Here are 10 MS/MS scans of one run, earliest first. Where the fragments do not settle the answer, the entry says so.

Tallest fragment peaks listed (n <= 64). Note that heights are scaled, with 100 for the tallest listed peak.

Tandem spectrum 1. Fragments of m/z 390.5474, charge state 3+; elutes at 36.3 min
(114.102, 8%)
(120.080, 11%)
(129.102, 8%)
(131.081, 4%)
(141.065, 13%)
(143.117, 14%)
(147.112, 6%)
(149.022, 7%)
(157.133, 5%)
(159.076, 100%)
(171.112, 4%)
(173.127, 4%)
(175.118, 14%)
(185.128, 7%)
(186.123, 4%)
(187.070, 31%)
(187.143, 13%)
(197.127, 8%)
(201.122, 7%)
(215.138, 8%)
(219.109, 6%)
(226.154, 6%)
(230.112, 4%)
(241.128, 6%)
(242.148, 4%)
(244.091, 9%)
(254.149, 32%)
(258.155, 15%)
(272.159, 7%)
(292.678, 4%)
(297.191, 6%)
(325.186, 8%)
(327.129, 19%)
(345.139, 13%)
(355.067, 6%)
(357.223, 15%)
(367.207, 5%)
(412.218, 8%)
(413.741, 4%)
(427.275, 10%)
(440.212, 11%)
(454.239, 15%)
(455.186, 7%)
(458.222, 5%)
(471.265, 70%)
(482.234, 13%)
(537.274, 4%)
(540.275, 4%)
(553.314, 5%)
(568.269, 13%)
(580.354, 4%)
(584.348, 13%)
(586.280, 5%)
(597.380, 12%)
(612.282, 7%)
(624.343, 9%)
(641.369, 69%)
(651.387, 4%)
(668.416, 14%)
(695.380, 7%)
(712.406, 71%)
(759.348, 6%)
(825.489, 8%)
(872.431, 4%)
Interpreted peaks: none made
Best candidate: unidentified

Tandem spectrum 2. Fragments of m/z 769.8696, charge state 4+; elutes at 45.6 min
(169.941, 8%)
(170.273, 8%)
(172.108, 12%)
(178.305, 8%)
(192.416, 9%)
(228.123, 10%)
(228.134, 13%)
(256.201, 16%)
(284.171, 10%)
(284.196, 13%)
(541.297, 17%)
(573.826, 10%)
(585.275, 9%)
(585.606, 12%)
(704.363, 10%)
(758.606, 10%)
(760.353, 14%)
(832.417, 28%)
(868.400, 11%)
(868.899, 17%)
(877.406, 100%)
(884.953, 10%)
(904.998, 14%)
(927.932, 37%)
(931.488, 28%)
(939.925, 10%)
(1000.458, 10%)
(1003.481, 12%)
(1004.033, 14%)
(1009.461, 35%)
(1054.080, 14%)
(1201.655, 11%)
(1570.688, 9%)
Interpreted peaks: 284.17 is y2 | 877.41 is y16^2 | 585.28 is y16^3 | 927.93 is y17^2 | 1009.46 is y18^2 | 284.20 is b2 | 541.30 is b4 | 704.36 is b5 | 832.42 is b6 | 931.49 is b7 | 868.40 is y16-18^2 | 868.90 is y16-17^2 | 1000.46 is y18-18^2 | 256.20 is a2 | 228.13 is QV internal | 585.61 is y16^3 M+1
Best candidate: [Carbamidomethyl]-ILQEYQVQYTPQGDSDNGKENQTVHK (prob. 40%)

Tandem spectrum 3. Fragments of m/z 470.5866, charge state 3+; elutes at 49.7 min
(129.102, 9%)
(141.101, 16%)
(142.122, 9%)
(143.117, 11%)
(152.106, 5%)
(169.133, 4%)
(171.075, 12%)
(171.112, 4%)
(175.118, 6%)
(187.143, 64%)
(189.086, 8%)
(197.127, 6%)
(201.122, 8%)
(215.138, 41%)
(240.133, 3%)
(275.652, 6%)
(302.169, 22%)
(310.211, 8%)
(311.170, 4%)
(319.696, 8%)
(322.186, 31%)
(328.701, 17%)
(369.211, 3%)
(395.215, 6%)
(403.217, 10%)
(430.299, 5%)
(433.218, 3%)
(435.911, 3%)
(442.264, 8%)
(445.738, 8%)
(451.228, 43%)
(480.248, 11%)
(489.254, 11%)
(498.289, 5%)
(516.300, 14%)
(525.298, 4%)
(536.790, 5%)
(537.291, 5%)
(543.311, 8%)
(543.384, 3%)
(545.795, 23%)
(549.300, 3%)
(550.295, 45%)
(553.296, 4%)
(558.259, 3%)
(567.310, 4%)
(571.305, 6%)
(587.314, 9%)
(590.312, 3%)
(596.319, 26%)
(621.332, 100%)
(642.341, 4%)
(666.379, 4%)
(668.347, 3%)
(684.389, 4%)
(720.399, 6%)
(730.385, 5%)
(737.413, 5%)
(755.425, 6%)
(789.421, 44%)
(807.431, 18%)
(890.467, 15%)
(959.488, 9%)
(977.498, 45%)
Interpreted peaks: 175.12 is y1 | 322.19 is y2 | 451.23 is y3 | 550.30 is y4 | 275.65 is y4^2 | 621.33 is y5 | 311.17 is y5^2 | 720.40 is y6 | 807.43 is y7 | 215.14 is b2 | 789.42 is b7 | 433.22 is y3-18 | 395.22 is y7-18^2 | 197.13 is b2-18 | 310.21 is b3-18 | 187.14 is a2 | 143.12 is VA-28 internal | 171.11 is VA internal | 201.12 is LS internal | 302.17 is TLS internal
Best candidate: LTLSM[Carbamidomethyl]SVAVEFR (prob. 45%)

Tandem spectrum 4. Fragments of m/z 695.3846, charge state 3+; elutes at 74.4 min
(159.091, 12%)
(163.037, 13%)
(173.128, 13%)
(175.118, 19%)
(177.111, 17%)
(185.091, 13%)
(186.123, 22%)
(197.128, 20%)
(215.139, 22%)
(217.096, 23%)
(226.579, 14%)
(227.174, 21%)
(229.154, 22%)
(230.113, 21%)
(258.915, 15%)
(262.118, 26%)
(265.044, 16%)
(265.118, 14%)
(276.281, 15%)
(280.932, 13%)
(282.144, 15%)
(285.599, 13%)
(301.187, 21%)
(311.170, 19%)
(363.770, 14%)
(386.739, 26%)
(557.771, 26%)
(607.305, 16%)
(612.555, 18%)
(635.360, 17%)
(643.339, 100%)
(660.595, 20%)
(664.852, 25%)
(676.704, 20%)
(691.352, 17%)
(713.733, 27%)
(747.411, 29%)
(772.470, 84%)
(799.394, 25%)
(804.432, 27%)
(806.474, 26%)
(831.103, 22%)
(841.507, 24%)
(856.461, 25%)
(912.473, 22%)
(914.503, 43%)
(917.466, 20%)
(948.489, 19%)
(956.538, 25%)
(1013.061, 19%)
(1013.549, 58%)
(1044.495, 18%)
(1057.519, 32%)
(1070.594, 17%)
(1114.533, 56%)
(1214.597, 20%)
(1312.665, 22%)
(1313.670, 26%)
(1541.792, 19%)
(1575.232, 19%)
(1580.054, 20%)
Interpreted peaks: 301.19 is y3 | 772.47 is y7 | 386.74 is y7^2 | 914.50 is y17^2 | 799.39 is b7 | 912.47 is b8 | 1114.53 is b10 | 557.77 is b10^2 | 607.31 is b11^2 | 1312.67 is b12 | 186.12 is y2-18 | 1313.67 is b12 M+1
Best candidate: K[Carbamidomethyl]AQDEGLLSDVVPFKVPGK (prob. 35%)

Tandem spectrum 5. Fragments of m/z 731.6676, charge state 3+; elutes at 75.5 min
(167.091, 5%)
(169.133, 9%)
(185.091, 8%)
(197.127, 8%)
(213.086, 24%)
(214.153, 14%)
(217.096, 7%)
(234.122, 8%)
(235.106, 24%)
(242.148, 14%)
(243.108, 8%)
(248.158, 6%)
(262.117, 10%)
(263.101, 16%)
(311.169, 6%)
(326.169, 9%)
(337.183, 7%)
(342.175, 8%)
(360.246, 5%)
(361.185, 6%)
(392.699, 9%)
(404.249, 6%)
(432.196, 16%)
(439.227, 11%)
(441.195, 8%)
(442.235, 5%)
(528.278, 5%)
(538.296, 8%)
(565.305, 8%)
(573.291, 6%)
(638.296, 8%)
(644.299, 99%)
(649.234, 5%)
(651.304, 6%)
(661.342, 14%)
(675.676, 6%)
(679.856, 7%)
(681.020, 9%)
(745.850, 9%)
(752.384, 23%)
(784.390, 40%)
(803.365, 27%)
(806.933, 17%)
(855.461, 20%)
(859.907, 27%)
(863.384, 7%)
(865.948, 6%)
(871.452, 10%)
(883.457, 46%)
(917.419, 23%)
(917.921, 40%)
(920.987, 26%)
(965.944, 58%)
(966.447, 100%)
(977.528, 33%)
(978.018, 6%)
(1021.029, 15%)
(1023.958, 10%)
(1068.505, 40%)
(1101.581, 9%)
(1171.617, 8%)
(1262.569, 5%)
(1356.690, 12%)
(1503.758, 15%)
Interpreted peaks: 565.31 is y4 | 1068.51 is y9 | 745.85 is y12^2 | 803.37 is y13^2 | 859.91 is y14^2 | 917.42 is y15^2 | 965.94 is y16^2 | 644.30 is y16^3 | 263.10 is b2 | 235.11 is a2 | 326.17 is PDL internal | 441.20 is DPDL internal | 917.92 is y15^2 M+1 | 966.45 is y16^2 M+1
Best candidate: FDPDLDLDH[Carbamidomethyl]PGFSDQVYR (prob. 35%)

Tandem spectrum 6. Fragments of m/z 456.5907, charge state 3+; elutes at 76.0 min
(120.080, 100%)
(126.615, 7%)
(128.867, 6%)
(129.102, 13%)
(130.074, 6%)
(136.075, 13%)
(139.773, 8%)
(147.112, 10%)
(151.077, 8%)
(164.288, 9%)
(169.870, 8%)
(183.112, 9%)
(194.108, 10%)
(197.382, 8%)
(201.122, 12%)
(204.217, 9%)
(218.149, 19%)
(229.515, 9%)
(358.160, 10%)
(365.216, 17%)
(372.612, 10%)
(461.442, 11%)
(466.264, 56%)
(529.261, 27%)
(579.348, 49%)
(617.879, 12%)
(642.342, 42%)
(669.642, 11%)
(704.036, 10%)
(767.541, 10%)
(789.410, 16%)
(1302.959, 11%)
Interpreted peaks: 147.11 is y1 | 218.15 is y2 | 365.22 is y3 | 183.11 is y3^2 | 466.26 is y4 | 579.35 is y5 | 529.26 is b4 | 642.34 is b5 | 789.41 is b6 | 129.10 is y1-18 | 201.12 is y2-17 | 358.16 is EDL internal | 120.08 is imm(F)
Best candidate: [Carbamidomethyl]-KVEDLFLTFAK (prob. 40%) or KVED[Carbamidomethyl]LFLTFAK (prob. 15%) or KVE[Carbamidomethyl]DLFLTFAK (prob. 15%)
Too few site-determining ions to place the modification firmly.

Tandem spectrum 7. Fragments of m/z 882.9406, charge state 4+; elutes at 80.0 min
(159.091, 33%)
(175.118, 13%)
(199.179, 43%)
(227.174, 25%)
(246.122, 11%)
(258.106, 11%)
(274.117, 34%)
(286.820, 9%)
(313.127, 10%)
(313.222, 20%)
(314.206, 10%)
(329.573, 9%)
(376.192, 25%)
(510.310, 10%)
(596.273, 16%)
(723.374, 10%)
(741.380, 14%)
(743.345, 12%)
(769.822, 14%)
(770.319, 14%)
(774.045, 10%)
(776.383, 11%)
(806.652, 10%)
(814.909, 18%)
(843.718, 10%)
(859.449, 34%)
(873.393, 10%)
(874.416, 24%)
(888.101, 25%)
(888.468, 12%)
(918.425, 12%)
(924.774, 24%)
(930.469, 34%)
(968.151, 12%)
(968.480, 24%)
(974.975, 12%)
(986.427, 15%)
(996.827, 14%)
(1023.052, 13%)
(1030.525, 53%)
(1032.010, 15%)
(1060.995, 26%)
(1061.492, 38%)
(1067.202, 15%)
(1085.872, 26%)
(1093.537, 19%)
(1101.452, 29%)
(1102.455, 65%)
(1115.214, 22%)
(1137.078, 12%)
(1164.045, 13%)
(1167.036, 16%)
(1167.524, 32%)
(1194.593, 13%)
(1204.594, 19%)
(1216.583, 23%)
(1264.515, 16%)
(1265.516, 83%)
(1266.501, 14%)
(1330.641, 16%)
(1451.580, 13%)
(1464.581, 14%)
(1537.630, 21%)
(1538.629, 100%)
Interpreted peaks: 859.45 is y9 | 930.47 is y10 | 1093.54 is y11 | 1194.59 is y12 | 1030.53 is y19^2 | 1216.58 is y22^2 | 1330.64 is y24^2 | 996.83 is y27^3 | 1085.87 is y30^3 | 274.12 is b2 | 741.38 is b7 | 313.13 is b3-18 | 723.37 is b7-18 | 246.12 is a2 | 314.21 is LSL internal | 159.09 is imm(W)
Best candidate: WSGPLSLQEVDEQPQHPLH[Carbamidomethyl]VTYAGAAVDELGK (prob. 20%) or WSGPLSLQEVDEQPQH[Carbamidomethyl]PLHVTYAGAAVDELGK (prob. 20%)
Too few site-determining ions to place the modification firmly.

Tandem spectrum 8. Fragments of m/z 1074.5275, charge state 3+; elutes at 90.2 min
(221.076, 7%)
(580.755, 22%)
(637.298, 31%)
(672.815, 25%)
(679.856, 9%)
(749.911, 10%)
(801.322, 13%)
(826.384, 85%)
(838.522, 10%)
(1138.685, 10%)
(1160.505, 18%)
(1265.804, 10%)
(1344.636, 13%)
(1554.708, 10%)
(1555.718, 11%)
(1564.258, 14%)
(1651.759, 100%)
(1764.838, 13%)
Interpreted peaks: 1554.71 is y14 | 1651.76 is y15 | 826.38 is y15^2 | 1764.84 is y16 | 801.32 is b8 | 1160.51 is b11 | 1344.64 is b13 | 1555.72 is y14 M+1
Best candidate: SPEEGAETPVYLALLPPDAEGPH[Carbamidomethyl]GQFVSEK (prob. 20%) or SPEEGAETPVYLALLPPD[Carbamidomethyl]AEGPHGQFVSEK (prob. 5%) or SPEEGAETPVYLALLPPDAEGPHGQFVSE[Carbamidomethyl]K (prob. 5%) or SPEEGAETPVYLALLPPDAE[Carbamidomethyl]GPHGQFVSEK (prob. 5%)
Too few site-determining ions to place the modification firmly.

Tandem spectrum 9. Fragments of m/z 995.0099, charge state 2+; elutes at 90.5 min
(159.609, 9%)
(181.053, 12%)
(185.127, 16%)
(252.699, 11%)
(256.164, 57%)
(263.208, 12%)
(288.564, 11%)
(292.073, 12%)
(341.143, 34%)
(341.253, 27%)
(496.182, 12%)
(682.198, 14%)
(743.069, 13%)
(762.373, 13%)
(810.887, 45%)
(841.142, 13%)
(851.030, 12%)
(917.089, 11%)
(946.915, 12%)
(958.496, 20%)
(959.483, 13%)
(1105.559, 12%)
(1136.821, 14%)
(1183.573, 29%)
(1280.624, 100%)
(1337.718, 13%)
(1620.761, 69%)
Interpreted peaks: 1183.57 is y9 | 1280.62 is y10 | 1620.76 is y13 | 810.89 is y13^2 | 185.13 is b2 | 256.16 is b3 | 341.14 is PEN internal
Best candidate: LAALPENPPAID[Carbamidomethyl]WAYYK (prob. 35%)

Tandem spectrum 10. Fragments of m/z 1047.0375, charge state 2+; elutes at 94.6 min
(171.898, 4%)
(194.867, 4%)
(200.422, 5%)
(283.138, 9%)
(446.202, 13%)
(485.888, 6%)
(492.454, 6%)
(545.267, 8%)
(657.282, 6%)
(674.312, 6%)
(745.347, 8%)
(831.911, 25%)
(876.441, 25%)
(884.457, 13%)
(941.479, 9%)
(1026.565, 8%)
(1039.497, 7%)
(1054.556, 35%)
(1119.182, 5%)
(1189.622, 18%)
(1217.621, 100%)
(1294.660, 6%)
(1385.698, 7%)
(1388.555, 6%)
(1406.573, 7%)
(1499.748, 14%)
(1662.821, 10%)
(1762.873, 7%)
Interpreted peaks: 876.44 is y8 | 1039.50 is y9 | 884.46 is b8 | 941.48 is b9 | 1054.56 is b10 | 1217.62 is b11 | 1385.70 is b13 | 1499.75 is b14 | 1662.82 is b15 | 831.91 is b15^2 | 1026.57 is a10 | 1189.62 is a11 | 283.14 is PAN internal | 446.20 is YPAN internal | 545.27 is PANYV internal | 674.31 is PANYVE internal
Best candidate: [Carbamidomethyl]-GRLDSGQLGLYPANYVEAI (prob. 20%) or GRLD[Carbamidomethyl]SGQLGLYPANYVEAI (prob. 5%)
Too few site-determining ions to place the modification firmly.

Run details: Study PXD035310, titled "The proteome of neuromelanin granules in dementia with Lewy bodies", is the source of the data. Taxon: Homo sapiens. Laser microdissected neuromelanin granules or surrounding substantia nigra tissue; formic acid, sonication, DTT/iodoacetamide, trypsin digestion; nano LC C18 105 min gradient on Orbitrap Fusion Lumos, DDA with HCD or PRM; label-free quantification. Proteins were digested with trypsin. MS/MS on Orbitrap Fusion Lumos, fragmentation by HCD.